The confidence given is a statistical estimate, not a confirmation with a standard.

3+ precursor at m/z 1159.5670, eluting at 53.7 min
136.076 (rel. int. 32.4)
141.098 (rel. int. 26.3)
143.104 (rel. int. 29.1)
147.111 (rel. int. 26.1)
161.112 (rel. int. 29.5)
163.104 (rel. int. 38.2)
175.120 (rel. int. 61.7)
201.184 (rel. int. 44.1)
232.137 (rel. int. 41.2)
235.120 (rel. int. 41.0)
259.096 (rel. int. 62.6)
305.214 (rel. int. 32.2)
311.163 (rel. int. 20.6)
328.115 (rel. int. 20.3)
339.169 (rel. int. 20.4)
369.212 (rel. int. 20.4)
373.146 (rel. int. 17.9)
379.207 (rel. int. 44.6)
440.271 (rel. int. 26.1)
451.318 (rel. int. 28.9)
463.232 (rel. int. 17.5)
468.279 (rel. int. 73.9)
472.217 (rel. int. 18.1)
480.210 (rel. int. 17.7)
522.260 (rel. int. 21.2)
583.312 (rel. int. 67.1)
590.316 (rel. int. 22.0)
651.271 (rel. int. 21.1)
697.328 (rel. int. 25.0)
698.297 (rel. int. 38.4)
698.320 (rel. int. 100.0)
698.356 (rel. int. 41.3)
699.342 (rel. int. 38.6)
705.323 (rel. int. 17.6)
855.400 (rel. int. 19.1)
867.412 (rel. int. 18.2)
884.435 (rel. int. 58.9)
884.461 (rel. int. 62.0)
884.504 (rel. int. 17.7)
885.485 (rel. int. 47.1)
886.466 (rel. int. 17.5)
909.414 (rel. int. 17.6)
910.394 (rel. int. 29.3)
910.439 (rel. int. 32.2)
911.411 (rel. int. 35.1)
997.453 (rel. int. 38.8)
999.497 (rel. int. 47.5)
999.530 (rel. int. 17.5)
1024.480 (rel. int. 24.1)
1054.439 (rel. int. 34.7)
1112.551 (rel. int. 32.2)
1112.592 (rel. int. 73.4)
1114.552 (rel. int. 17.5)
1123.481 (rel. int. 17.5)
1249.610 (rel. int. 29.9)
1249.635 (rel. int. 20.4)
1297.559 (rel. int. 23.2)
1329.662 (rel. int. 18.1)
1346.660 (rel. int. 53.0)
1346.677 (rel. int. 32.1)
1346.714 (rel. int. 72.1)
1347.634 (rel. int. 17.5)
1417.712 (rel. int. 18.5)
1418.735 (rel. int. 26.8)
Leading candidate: (+304.21)-YDDPDSGSSSFSILLGNAPHLDGTYAIFGR, probability 99%
Formula: C148[13C]7H230N39[15N]O51 | Error: -1.4 ppm | Share of listed intensity explained: 48% | Bonds covered: 15 of 29 | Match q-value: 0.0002 | Protein's organism: Arachis hypogaea | Precursor neutral mass: 3475.679 Da
Peak annotations:
175.120,y1
232.137,y2
379.207,y3
884.461,y8
999.497,y9
1112.592,y10
1249.635,y11
1346.677,y12
1417.712,y13
468.279,b1
583.312,b2
698.320,b3
910.394,b5
997.453,b6
1054.439,b7
867.412,y8-NH3
1329.662,y12-NH3
999.530,y19-NH3²⁺
1123.481,b8-H2O
1297.559,b10-H2O
440.271,a1
235.120,internal PH
328.115,internal DDP
463.232,internal PHLD
136.076,imm. Y
305.214,intact tag
1418.735,y13 M+1

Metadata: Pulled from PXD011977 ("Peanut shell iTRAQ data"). Taxon: Arachis hypogaea. Conditions of this sample: run type: fraction series; material: shell; extract: high-pH reversed-phase peptide fraction; itraq channels: mixed treatment conditions. For digestion, trypsin was used. MS instrument: TripleTOF 5600.